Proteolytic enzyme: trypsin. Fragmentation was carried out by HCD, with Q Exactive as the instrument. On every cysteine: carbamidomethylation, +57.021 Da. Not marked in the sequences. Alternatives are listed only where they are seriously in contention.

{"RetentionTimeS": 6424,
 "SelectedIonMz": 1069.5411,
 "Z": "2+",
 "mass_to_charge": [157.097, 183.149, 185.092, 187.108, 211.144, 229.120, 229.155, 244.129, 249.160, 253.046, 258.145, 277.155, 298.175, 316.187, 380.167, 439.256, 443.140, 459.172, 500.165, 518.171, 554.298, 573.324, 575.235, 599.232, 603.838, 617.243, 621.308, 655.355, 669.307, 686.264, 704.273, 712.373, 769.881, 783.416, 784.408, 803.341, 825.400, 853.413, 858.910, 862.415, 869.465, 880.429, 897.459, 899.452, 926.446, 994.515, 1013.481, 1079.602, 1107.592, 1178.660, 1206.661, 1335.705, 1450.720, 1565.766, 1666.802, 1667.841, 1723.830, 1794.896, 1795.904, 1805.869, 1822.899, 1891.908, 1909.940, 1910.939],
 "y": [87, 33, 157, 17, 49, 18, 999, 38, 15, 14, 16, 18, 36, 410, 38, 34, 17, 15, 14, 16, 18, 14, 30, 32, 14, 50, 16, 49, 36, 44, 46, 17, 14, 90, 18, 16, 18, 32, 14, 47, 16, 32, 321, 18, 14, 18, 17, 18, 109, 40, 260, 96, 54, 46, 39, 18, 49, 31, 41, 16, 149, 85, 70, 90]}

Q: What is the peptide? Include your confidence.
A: YLLQHGANPLVEDDTGVSPL - 0.99

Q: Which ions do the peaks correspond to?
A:
157.097 → int GV
185.092 → int SP
187.108 → int VS
211.144 → y2-18
229.120 → int VE
229.155 → y2
244.129 → int GVS
249.160 → a2
258.145 → int TGV
277.155 → b2
298.175 → y3-18
316.187 → y3
380.167 → int HGAN
439.256 → int PLVE
459.172 → int VEDD
554.298 → b10(2+)
573.324 → y6
603.838 → b11(2+)
655.355 → b5
669.307 → int PLVEDD
712.373 → b6
783.416 → b7
825.400 → b15-17(2+)
853.413 → b16-18(2+)
862.415 → b16(2+)
869.465 → a8
880.429 → b8-17
897.459 → b8
994.515 → b9
1013.481 → y10-18
1079.602 → a10
1107.592 → b10
1178.660 → a11
1206.661 → b11
1335.705 → b12
1450.720 → b13
1565.766 → b14
1666.802 → b15
1723.830 → b16
1794.896 → a17
1795.904 → a17+i
1805.869 → b17-17
1822.899 → b17
1891.908 → b18-18
1909.940 → b18
1910.939 → b18+i

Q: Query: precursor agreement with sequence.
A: Since the calculated m/z is 1069.5419, the error works out to -0.7 ppm.

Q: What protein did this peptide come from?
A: Myotrophin (NEMVEDRAFT_v1g236771, A7RZ60), residues 62 to 81.